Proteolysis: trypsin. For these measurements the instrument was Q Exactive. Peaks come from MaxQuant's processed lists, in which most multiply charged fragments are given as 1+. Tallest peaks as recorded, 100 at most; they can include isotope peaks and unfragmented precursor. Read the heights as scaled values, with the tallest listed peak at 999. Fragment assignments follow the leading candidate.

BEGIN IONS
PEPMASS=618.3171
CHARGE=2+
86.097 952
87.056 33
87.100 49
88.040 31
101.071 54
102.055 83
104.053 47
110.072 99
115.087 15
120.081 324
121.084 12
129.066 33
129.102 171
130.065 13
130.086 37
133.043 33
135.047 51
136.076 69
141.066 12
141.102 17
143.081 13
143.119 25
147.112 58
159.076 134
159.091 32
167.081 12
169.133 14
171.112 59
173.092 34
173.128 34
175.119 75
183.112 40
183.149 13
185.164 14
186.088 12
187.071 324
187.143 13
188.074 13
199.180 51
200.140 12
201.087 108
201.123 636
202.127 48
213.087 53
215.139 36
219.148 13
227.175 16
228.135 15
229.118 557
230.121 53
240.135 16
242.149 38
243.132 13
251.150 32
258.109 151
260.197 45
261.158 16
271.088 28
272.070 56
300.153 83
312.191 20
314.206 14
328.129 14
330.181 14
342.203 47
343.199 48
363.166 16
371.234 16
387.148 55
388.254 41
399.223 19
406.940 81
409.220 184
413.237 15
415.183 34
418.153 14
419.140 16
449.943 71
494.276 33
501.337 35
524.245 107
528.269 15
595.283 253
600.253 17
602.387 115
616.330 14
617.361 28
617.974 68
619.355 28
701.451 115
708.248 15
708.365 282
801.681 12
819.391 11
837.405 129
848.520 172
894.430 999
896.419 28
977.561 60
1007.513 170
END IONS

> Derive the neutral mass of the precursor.
1234.620 Da; that is (m/z − 1.00728) times 2.

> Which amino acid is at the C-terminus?
The residue is arginine (R).

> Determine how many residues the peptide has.
11 amino acid residues.

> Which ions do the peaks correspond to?
y(1) (175.119) | y(3) (409.220) | y(4) (524.245) | y(5) (595.283) | y(6) (708.365) | y(7) (837.405) | y(8) (894.430) | y(9) (1007.513) | b(2) (229.118) | b(3) (342.203) | b(4) (399.223) | b(5) (528.269) | y(7)-H2O (819.391) | a(1) (88.040) | a(2) (201.123) | a(3) (314.206) | int. IG-CO (143.119) | int. GE-CO (159.076) | int. IG (171.112) | int. GE (187.071) | int. LI-CO (199.180) | int. EL-CO (215.139) | int. LI (227.175) | int. EL (243.132) | int. IGE (300.153) | int. LIGE (413.237) | immonium L/I (86.097) | immonium E (102.055) | immonium F (120.081) | immonium L/I iso1 (87.100) | immonium F iso1 (121.084) | int. GE iso1 (188.074) | a(2) iso1 (202.127) | b(2) iso1 (230.121)

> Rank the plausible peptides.
DLIGELADSFR [0.99]